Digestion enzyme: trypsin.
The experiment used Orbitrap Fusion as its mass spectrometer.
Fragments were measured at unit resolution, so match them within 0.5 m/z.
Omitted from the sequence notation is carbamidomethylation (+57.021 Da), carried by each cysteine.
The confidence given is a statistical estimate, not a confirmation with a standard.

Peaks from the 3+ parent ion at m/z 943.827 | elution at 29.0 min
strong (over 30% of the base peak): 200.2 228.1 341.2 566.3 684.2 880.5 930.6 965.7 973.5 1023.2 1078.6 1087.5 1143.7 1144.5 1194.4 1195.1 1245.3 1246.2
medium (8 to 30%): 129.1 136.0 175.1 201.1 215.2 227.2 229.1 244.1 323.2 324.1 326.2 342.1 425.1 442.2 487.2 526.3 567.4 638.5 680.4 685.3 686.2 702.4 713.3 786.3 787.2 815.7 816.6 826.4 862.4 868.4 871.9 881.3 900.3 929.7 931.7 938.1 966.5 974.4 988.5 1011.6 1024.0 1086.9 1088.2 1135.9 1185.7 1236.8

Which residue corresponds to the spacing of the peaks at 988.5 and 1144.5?
They sit 156.0 apart, and that matches arginine (R) (residue mass 156.1).

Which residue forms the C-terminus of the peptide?
It is arginine (R).

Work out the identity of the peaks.
200.2  a2
965.7  y17++
228.1  b2
341.2  b3
1023.2  y18++
1144.5  y10
1245.3  y22++
880.5  y15++
1195.1  y21++
1087.5  y19++
900.3  b8
815.7  y14++
323.2  b3-H2O
175.1  y1
938.1  parent-H2O+++
988.5  y9
442.2  b4
868.4  y23+++
702.4  y12++
425.1  b4-NH3

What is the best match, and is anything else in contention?
1) NLITTNQDAVENLQMRPAANSLLFR (confidence 99%)

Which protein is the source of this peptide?
Eukaryotic translation initiation factor 4 gamma 2 (dNAT1, Q5KTT4, Drosophila melanogaster), residues 954 to 978; the same sequence is also encoded elsewhere (other genes: 2).

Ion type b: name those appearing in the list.
b2, b3, b4 and b8.